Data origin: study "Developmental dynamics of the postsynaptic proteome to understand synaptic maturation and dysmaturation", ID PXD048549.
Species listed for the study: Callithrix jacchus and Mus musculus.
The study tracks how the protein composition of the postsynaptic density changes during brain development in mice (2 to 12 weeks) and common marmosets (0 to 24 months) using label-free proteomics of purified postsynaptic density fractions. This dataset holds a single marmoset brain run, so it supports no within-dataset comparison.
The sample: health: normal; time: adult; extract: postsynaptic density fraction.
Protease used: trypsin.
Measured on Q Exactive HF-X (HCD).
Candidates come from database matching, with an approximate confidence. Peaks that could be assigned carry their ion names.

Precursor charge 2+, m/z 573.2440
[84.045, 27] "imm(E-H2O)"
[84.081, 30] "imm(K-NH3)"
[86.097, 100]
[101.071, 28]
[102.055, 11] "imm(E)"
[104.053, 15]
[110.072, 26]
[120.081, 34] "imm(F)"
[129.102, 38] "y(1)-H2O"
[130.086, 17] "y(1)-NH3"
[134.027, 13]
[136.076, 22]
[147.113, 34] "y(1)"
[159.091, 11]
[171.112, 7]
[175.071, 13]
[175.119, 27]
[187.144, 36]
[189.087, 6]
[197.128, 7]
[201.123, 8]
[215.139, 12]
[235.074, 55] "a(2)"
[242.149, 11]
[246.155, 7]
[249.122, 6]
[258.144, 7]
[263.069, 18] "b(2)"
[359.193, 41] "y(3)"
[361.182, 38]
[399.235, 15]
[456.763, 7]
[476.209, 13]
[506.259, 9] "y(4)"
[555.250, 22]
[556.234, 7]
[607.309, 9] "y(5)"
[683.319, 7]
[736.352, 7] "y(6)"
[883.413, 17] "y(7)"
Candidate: TC[Carboxymethyl]FETFPDK
Posterior probability: 99%
Could also be: none
Elemental formula: C51H72N10O18S
Precursor mass error: -1.1 ppm
Share of listed intensity explained: 42%
Bond coverage: 6 of 8
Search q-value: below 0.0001
Order taken from the database: T1-C2, P7-D8